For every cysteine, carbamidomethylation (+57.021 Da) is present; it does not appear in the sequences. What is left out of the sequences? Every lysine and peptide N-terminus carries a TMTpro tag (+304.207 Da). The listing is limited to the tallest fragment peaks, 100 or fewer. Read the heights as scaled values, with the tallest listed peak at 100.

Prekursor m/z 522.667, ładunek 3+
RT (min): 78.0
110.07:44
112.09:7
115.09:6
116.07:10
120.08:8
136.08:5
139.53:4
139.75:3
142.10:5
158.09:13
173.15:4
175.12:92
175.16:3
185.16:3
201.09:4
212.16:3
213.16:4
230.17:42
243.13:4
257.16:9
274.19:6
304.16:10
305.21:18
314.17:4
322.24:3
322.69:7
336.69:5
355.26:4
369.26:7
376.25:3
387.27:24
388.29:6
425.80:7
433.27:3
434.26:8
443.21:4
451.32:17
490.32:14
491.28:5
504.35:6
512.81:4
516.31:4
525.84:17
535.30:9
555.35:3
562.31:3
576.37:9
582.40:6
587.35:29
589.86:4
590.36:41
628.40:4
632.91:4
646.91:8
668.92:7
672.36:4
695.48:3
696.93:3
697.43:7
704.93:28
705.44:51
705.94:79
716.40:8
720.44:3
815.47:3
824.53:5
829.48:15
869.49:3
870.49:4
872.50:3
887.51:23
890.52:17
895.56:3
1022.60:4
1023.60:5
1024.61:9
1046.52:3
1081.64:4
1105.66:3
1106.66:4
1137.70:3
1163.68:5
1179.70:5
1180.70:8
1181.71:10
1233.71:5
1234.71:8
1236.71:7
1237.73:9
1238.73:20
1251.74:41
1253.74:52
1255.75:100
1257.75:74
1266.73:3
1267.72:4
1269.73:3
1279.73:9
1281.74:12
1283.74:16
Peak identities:
m/z 175.12: y(1)
m/z 274.19: y(2)
m/z 387.27: y(3)
m/z 516.31: y(4)
m/z 587.35: y(5)
m/z 716.40: y(6)
m/z 829.48: y(7)
m/z 369.26: b(1)++
m/z 425.80: b(2)++
m/z 490.32: b(3)++
m/z 525.84: b(4)++
m/z 590.36: b(5)++
m/z 646.91: b(6)++
m/z 158.09: y(1)-NH3
m/z 257.16: y(2)-NH3
m/z 314.17: IEA internal
m/z 443.21: IEAE internal
m/z 112.09: imm. R-NH3
m/z 305.21: intact tag
Proposed peptide: KIEAEIVR
Confidence: 99%
Not ruled out: n/a
PTMs: only the fixed ones
Explained intensity: 26%
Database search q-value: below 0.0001
Taxon: Homo sapiens
Observed mass: 1564.979 Da
Residues whose order the peaks leave open: none

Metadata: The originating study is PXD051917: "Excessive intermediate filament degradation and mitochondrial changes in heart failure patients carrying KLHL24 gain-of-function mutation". This sample is of Homo sapiens origin. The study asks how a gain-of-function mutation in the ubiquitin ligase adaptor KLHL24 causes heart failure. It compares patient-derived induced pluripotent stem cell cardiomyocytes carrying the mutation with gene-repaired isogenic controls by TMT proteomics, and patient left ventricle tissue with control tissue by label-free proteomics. Proteins were proteolysed with trypsin. These are HCD spectra acquired on Orbitrap Exploris 480.